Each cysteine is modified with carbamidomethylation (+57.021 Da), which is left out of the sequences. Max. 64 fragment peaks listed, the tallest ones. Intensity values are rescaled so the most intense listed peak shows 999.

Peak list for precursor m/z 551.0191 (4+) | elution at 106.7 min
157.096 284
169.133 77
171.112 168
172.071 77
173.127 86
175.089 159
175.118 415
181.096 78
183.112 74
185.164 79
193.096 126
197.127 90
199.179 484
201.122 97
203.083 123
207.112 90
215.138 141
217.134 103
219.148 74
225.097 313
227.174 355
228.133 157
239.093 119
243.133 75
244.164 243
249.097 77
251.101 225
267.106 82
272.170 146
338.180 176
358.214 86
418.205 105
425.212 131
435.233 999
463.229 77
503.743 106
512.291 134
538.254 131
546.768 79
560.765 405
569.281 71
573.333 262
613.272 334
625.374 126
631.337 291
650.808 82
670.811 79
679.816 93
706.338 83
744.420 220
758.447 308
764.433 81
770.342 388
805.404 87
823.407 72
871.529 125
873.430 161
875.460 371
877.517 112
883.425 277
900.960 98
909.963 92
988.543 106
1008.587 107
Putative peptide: GNFHLHVSNNPTLGYDPYR
Match confidence: 99%
Modified residues: none | Chemical formula: C99H141N29O29 | Precursor mass error: +1.0 ppm | Cleavages seen: 12 of 18 | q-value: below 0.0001 | Source protein: Alpha-2-macroglobulin bait region domain-containing protein (LOC115568978, A0A671UBV1) | Position in protein: 417-435 | Organism: Sparus aurata
Annotated peaks:
- 172.07: b2
- 175.12: y1
- 338.18: y2
- 418.21: y3-NH3
- 435.23: y3
- 503.74: b9(2+)
- 560.77: b10(2+)
- 569.28: b5
- 650.81: b12-H2O(2+)
- 706.34: b6
- 770.34: y6
- 805.40: b7
- 873.43: y15(2+)
- 883.43: y7

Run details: Material from Sparus aurata was analysed. Skin mucus diluted, solubilised with DTT/EDTA buffer, cleaned up with a 2D clean-up kit, SP3 preparation, trypsin/LysC digestion; nanoLC C18 (50 cm) on Q Exactive, positive DDA top-10 HCD. The sample: material: skin mucus; treatment: hypoxia. The sample was digested using trypsin. The spectra were recorded on Q Exactive.